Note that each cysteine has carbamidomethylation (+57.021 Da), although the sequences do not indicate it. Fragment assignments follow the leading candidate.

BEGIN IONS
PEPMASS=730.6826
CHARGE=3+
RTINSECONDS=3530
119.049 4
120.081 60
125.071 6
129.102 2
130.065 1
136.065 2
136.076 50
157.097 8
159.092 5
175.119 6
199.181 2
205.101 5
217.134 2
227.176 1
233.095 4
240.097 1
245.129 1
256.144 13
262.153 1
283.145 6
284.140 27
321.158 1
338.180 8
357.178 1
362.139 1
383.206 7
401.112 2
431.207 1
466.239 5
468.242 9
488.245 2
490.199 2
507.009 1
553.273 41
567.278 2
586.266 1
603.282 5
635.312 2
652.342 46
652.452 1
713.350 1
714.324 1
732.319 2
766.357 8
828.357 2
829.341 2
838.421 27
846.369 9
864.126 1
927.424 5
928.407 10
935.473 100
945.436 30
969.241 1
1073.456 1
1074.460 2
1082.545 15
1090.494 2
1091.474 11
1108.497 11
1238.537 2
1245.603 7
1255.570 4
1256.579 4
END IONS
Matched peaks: y1 175.119, y2 338.180, y3 466.239, y4 553.273, y5 652.342, y6 838.421, y7 935.473, y7²⁺ 468.242, y8 1082.545, y9 1245.603, b2 233.095, b3 362.139, b4 490.199, b5 603.282, b6 732.319, b7 846.369, b8 945.436, b9 1108.497, b10 1255.570, y2-NH3 321.158, y5-NH3 635.312, b7-H2O 828.357, b7-NH3 829.341, b8-H2O 927.424, b8-NH3 928.407, b9-H2O 1090.494, b9-NH3 1091.474, b10-NH3 1238.537, a2 205.101, internal FP-CO 217.134, internal FP 245.129, internal PW-CO 256.144, internal PW 284.140, internal LEN 357.178, internal PWV 383.206, internal FPW 431.207, immonium F 120.081, immonium Y 136.076, immonium W 159.092, b10 M+1 1256.579
Possible peptides:
1) TMEQLENVYFPWVSQYR [0.99]
Chemical formula: C101H144N24O29S
Precursor mass error: +0.4 ppm
Backbone bonds with an ion: 15 of 16
Measured neutral mass: 2189.026 Da
Stretches of unproven order: T1-M2

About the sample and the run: The sample originates from Homo sapiens. Peptides were generated by digestion with trypsin. The experiment used HCD for fragmentation.